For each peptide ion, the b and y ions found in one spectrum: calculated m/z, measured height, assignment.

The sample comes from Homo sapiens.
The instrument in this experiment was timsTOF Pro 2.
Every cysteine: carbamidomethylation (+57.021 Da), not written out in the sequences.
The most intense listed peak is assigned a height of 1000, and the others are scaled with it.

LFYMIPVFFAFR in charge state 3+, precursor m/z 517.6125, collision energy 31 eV
424.223: 910 = b3
540.293: 940 = y4
687.361: 1000 = y5
786.430: 90 = y6
996.567: 90 = y8

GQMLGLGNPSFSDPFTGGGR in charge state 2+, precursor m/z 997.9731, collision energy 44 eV
232.140: 464 = y2
289.162: 283 = y3
317.128: 741 = b3
430.212: 494 = b4
447.231: 488 = y5
487.233: 1000 = b5
594.299: 560 = y6
600.317: 663 = b6
657.339: 536 = b7
691.352: 512 = y7
771.382: 380 = b8
806.379: 476 = y8
868.435: 422 = b9
893.411: 355 = y9
955.467: 458 = b10
1040.480: 518 = y10
1102.535: 54 = b11
1127.512: 277 = y11
1189.567: 398 = b12
1224.564: 668 = y12
1304.594: 253 = b13
1338.607: 247 = y13
1395.629: 349 = y14
1508.713: 151 = y15
1565.734: 265 = y16
1649.763: 223 = b16
1678.818: 247 = y17

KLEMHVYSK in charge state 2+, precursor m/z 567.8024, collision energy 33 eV
371.229: 435 = b3
397.208: 481 = y3
496.277: 325 = y4
502.269: 283 = b4
633.336: 1000 = y5
639.328: 308 = b5
738.397: 506 = b6
764.376: 228 = y6
893.419: 426 = y7
901.460: 228 = b7
1006.503: 300 = y8

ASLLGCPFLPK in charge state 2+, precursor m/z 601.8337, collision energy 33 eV
272.160: 504 = b3
357.250: 188 = y3
385.245: 504 = b4
601.371: 581 = y5
602.297: 991 = b6
699.349: 709 = b7
761.401: 419 = y6
818.423: 1000 = y7
931.507: 453 = y8

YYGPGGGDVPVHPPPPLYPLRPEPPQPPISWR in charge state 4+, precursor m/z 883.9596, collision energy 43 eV
327.134: 738 = b2
378.214: 746 = y6^2
384.155: 333 = b3
538.230: 357 = b5
539.296: 532 = y9^2
600.278: 714 = b12^2
648.804: 397 = b13^2
697.330: 563 = b14^2
730.394: 278 = y12^2
755.420: 556 = y6
767.299: 643 = b8
835.462: 516 = y14^2
866.368: 381 = b9
883.478: 373 = y7
916.994: 500 = y15^2
980.531: 786 = y8
1022.062: 595 = y17^2
1062.489: 532 = b11
1070.589: 833 = y18^2
1077.584: 556 = y9
1119.115: 1000 = y19^2
1167.641: 762 = y20^2
1199.548: 421 = b12
1236.171: 571 = y21^2
1334.232: 325 = y23^2

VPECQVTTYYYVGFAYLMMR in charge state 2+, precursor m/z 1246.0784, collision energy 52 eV
550.284: 755 = y4
614.260: 1000 = b5
713.329: 549 = b6
713.347: 461 = y5
784.384: 549 = y6
814.376: 343 = b7
1078.487: 569 = b9
1087.543: 902 = y9
1241.551: 177 = b10

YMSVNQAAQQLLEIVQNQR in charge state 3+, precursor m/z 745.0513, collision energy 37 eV
417.220: 601 = y3
481.212: 485 = b4
545.279: 1000 = y4
644.347: 889 = y5
757.432: 449 = y6
794.350: 247 = b7
865.387: 510 = b8
886.474: 258 = y7
926.505: 278 = y16^2
993.446: 45 = b9
999.558: 298 = y8
1112.642: 146 = y9
1121.504: 207 = b10
1368.759: 167 = y11
1439.797: 379 = y12

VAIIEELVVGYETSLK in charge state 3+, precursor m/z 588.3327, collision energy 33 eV
284.197: 364 = b3
347.229: 437 = y3
397.281: 332 = b4
448.277: 352 = y4
526.324: 648 = b5
577.319: 514 = y5
655.366: 174 = b6
740.383: 251 = y6
740.401: 393 = y13^2
768.450: 174 = b7
797.404: 1000 = y7
867.519: 235 = b8
896.472: 356 = y8
995.541: 518 = y9
1366.710: 101 = y12

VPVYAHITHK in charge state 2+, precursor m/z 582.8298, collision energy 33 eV
385.219: 1000 = y3
635.362: 488 = y5
667.356: 634 = b6
706.399: 573 = y6
780.440: 610 = b7
869.463: 854 = y7
968.531: 756 = y8
1065.584: 561 = y9